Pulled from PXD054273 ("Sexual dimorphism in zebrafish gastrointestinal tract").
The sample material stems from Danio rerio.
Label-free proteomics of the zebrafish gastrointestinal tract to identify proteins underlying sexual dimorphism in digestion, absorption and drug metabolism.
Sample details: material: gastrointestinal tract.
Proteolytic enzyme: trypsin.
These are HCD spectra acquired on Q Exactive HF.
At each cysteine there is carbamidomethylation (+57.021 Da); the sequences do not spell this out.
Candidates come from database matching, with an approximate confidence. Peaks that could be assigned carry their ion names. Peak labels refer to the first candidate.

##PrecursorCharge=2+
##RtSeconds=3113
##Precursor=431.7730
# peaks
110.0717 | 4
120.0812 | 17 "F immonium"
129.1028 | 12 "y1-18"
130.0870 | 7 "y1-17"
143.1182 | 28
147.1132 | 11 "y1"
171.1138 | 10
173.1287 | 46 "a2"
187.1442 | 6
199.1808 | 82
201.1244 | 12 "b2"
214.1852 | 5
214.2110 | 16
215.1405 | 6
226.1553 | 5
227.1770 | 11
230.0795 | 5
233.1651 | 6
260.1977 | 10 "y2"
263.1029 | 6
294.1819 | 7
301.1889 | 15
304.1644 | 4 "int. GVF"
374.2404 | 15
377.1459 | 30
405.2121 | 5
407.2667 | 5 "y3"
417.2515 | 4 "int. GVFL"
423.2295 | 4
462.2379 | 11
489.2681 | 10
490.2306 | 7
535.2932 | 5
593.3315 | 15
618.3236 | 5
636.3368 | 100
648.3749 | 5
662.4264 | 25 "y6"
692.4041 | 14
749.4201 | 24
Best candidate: TVVGVFLK (fairly confident)
Molecular formula: C42H71N9O10; Calculated mass: 861.5324 Da; Bond coverage: 4 of 7; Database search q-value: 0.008; Protein: S100 calcium-binding protein U (s100u, A5WW31); Protein positions: 7-14; Taxon: Danio rerio; Neutral mass: 861.531 Da; Stretches of unproven order: T1-V2, V3-V5